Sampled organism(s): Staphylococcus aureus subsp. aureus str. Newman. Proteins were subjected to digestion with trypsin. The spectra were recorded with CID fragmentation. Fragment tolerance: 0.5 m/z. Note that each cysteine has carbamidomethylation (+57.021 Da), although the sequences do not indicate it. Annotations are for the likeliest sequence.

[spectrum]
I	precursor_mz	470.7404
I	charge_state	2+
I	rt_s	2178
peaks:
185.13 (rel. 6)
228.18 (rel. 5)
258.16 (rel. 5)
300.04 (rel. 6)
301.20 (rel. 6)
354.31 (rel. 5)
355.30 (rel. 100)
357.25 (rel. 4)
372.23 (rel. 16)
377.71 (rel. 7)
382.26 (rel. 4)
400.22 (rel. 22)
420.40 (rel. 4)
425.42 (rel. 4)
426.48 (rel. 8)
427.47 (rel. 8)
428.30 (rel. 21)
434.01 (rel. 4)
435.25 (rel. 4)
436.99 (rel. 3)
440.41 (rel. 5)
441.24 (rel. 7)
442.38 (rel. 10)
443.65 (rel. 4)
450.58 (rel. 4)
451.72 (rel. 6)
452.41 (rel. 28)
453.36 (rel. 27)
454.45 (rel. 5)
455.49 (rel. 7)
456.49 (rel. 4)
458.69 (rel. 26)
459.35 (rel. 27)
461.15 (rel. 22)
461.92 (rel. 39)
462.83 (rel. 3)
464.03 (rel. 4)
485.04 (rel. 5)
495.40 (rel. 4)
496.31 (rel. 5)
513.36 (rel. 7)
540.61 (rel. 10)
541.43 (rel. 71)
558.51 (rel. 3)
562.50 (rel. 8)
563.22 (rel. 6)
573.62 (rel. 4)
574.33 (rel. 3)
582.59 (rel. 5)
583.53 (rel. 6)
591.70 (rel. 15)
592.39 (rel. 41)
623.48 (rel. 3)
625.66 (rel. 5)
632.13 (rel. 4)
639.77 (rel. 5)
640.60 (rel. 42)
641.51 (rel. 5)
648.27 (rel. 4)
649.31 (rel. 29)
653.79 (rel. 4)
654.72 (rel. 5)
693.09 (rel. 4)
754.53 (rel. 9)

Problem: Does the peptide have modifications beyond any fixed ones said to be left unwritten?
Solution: Yes, the peptide is modified: a heavy SILAC label on R8.

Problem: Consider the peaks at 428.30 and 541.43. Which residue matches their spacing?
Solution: The residue matching the gap of 113.13 is leucine or isoleucine (L/I), residue mass 113.08.

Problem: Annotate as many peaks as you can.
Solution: 185.13 -> y(1)+ | 301.20 -> b(3)+ | 372.23 -> a(4)+ | 382.26 -> b(4)-H2O+ | 400.22 -> b(4)+ | 426.48 -> y(7)-H2O++ | 428.30 -> y(3)+ | 461.92 -> precursor-H2O++ | 495.40 -> b(5)-H2O+ | 496.31 -> b(5)-NH3+ | 513.36 -> b(5)+ | 541.43 -> y(4)+ | 640.60 -> y(5)+ | 754.53 -> y(6)+

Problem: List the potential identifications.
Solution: ADNVLQDR[Label:13C(6)15N(4)] (99%)

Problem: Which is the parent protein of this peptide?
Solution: Alkyl hydroperoxide reductase subunit F (ahpF, P66012), residues 382 to 389.